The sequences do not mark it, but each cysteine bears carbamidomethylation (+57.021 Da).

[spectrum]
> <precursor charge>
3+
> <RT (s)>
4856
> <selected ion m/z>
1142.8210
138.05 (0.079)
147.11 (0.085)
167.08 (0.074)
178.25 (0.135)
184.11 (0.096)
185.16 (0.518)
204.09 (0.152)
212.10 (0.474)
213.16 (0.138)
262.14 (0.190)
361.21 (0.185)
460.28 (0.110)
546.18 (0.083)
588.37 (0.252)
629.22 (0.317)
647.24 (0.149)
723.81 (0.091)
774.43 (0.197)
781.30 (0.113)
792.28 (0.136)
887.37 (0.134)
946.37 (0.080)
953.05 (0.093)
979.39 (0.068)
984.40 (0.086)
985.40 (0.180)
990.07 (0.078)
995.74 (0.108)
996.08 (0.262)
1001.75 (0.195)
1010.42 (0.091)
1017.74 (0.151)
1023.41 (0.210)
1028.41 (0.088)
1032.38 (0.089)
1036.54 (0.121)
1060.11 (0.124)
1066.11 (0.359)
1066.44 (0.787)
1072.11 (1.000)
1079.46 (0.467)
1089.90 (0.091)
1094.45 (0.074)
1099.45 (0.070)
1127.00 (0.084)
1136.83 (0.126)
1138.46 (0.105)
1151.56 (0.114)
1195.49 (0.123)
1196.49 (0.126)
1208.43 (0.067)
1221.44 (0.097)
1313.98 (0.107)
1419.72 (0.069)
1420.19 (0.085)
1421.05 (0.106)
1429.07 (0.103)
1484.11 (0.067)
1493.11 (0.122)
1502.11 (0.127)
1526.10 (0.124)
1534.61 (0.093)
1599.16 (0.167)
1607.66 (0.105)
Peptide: LVPNPGQEDADRDGVGDVCQDDFDADKVVDK + a calcium ion in place of two protons (+37.947 Da) (site open) (prob. 40%)
Neutral mass: 3425.441 Da
Peak identities: 147.11: y1, 185.16: a2, 213.16: b2, 262.14: y2, 361.21: y3, 460.28: y4, 588.37: y5, 774.43: y7, 887.37: b17^2+, 1010.42: y18^2+, 1072.11: y29^3+, 1136.83: precursor-18^3+, 1138.46: b21^2+, 1151.56: y10, 1484.11: b27^2+, 1493.11: y27-18^2+, 1502.11: y27^2+, 1599.16: y29-17^2+, 1607.66: y29^2+

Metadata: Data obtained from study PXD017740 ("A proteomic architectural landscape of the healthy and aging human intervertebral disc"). The sample material stems from Homo sapiens. Conditions of this sample: material: intervertebral disc; extract: 4M guanidine hydrochloride extract, tryptic peptides; fraction: high pH reversed-phase fraction 2. Proteins were digested with trypsin. Data were collected with HCD fragmentation on Orbitrap Fusion Lumos.